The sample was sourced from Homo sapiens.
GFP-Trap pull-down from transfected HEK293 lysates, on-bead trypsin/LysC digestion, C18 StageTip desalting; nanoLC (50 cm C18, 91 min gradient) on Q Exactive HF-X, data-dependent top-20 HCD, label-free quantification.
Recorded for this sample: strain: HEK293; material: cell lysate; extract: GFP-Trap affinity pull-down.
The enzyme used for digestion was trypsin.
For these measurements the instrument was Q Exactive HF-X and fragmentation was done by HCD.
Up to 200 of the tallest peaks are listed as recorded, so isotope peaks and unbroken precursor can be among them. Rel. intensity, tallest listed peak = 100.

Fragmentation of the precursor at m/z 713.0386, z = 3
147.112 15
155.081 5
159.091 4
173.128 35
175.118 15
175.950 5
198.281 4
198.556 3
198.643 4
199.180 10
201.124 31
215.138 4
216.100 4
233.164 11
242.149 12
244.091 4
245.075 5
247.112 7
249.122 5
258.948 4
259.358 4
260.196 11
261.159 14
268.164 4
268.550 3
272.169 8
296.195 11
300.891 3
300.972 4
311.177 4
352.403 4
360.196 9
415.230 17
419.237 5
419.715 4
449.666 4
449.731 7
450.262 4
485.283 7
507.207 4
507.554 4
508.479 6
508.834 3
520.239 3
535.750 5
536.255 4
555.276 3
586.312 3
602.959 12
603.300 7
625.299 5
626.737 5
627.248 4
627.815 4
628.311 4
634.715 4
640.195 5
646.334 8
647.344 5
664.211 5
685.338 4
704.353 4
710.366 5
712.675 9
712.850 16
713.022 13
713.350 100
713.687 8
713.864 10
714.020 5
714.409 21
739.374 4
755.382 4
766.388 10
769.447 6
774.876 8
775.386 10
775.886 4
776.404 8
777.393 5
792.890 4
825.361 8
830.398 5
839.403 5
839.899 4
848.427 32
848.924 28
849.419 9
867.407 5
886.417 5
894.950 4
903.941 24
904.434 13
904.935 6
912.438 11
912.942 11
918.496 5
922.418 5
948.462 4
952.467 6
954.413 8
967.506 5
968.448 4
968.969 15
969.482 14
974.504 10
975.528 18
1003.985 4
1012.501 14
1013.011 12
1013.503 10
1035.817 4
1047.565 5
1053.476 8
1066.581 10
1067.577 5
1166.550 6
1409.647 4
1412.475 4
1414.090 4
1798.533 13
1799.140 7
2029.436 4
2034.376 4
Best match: LSLQFEEDKENSSKEILK, probability 0.99
PTMs: none | Theoretical neutral mass: 2136.0950 Da | Precursor error: -0.5 ppm | Explained intensity: 28% | Source protein: Kinesin-like protein KIF15 (KIF15, Q9NS87) | Protein positions: 916-933 | Organism: Homo sapiens
Fragment annotation: {"147.11": "y1", "173.13": "a2", "201.12": "b2", "260.20": "y2", "296.20": "b3-H2O", "646.33": "y16(3+)", "710.37": "y12(2+)", "766.39": "y13-NH3(2+)", "774.88": "y13(2+)", "830.40": "b7-NH3", "839.40": "y14-H2O(2+)", "839.90": "y14-H2O(2+) 13C", "848.43": "y14(2+)", "848.92": "y14(2+) 13C", "849.42": "y14(2+) 13C2", "903.94": "y15-NH3(2+)", "912.44": "y15(2+)", "912.94": "y15(2+) 13C", "1003.99": "y17-NH3(2+)", "1012.50": "y17(2+)", "1013.01": "y17(2+) 13C", "1047.57": "y9"}